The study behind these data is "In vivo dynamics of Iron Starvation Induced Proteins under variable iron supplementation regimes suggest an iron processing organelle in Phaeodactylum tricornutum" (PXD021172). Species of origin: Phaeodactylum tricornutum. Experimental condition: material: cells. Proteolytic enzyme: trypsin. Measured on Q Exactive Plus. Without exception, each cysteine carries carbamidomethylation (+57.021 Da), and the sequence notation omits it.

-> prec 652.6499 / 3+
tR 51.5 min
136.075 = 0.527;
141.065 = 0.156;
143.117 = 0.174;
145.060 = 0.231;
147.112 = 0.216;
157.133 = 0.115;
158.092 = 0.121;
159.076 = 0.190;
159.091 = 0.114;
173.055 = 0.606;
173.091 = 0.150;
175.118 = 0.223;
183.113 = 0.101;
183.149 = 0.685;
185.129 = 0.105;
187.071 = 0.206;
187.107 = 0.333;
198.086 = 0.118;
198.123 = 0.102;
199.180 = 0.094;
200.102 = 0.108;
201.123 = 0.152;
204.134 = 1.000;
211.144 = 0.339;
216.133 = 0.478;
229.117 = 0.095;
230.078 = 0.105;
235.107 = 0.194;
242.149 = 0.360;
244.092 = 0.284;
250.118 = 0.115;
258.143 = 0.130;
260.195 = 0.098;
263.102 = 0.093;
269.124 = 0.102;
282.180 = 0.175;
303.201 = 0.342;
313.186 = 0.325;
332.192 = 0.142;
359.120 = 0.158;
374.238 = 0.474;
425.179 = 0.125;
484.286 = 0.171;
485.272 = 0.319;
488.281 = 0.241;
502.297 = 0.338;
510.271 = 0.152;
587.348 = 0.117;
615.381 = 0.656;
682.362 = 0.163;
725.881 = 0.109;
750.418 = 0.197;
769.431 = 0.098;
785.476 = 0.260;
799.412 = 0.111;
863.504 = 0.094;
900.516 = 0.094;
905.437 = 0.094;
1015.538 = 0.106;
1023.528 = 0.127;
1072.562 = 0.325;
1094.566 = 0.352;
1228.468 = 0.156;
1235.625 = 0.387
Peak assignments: -
Best candidate: no confident match